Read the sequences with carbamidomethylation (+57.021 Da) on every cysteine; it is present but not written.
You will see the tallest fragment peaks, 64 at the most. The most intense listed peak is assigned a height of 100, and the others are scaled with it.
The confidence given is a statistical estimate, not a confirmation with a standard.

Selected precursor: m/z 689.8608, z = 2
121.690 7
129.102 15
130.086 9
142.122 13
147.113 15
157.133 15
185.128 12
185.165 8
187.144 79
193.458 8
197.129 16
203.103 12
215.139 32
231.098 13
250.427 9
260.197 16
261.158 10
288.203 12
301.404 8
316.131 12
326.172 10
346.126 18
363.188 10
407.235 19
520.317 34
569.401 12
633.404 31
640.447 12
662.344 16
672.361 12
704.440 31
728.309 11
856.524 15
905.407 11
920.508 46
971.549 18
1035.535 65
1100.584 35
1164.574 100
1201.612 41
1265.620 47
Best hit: ITEDSEALLM[Oxidation]IK (very high)
Modified residues: oxidation on M10
Chemical formula: C59H103N13O22S
Theoretical neutral mass: 1377.7061 Da
Bonds covered: 10 of 11
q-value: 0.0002
Source protein: Uncharacterized protein LOC113500622 (LOC113500622, A0A7E5WAQ2)
Protein's organism: Trichoplusia ni
Residues whose order the peaks leave open: S5-E6
Assignments:
- y1, 147.113
- y2, 260.197
- y3, 407.235
- y4, 520.317
- y5, 633.404
- y6, 704.440
- y8, 920.508
- y9, 1035.535
- y10, 1164.574
- y11, 1265.620
- b2, 215.139
- y1-H2O, 129.102
- y1-NH3, 130.086
- y5-CH4SO, 569.401
- y10-CH4SO, 1100.584
- b2-H2O, 197.129
- b3-H2O, 326.172
- b7-H2O, 728.309
- a2, 187.144
- AL-CO internal, 157.133
- AL internal, 185.128
- TE-CO internal, 203.103
- TE internal, 231.098
- TED internal, 346.126

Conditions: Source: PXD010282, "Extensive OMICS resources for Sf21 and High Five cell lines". Species listed for the study: Spodoptera frugiperda and Trichoplusia ni. Proteins were proteolysed with trypsin. Processing: isotope clusters collapsed and converted to charge 1; other peaks left as measured.